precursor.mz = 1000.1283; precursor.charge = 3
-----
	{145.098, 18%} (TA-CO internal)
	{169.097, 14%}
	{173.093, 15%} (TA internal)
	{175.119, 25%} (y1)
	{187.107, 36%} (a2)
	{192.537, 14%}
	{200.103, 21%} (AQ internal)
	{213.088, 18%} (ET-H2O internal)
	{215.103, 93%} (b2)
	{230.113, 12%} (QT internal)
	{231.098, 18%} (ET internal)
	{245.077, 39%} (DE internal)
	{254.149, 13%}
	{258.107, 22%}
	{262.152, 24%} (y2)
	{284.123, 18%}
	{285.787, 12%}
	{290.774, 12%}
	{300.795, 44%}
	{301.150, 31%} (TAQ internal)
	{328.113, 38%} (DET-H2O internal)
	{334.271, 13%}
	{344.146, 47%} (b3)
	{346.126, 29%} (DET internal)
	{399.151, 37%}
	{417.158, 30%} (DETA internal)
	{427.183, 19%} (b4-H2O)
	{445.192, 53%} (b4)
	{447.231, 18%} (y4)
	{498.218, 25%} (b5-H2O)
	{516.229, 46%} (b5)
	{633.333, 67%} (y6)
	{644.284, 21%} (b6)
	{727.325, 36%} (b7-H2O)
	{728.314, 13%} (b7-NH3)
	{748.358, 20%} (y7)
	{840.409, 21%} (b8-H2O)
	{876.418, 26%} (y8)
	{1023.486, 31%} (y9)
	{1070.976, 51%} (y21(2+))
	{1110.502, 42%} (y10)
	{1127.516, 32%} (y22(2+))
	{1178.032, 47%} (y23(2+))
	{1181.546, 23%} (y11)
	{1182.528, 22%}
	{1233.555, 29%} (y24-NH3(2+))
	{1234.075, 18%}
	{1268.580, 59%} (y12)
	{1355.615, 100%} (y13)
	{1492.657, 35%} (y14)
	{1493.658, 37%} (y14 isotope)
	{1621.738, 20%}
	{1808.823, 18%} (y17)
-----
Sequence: VDETAQTLGSSTSTQHSSASFQDSVNASR (confident, 99%)
Mods: none; Elemental formula: C120H192N38O52; Precursor mass error: +2.8 ppm; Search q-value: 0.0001

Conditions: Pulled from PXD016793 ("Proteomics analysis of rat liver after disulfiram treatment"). Species of origin: Rattus norvegicus. Recorded for this sample: strain: Sprague-Dawley; material: liver; treatment: disulfiram; dose: 100 mg/kg body weight; medium: standard diet; time: 12 weeks. Cleaved with trypsin. Acquisition: HCD on Q Exactive.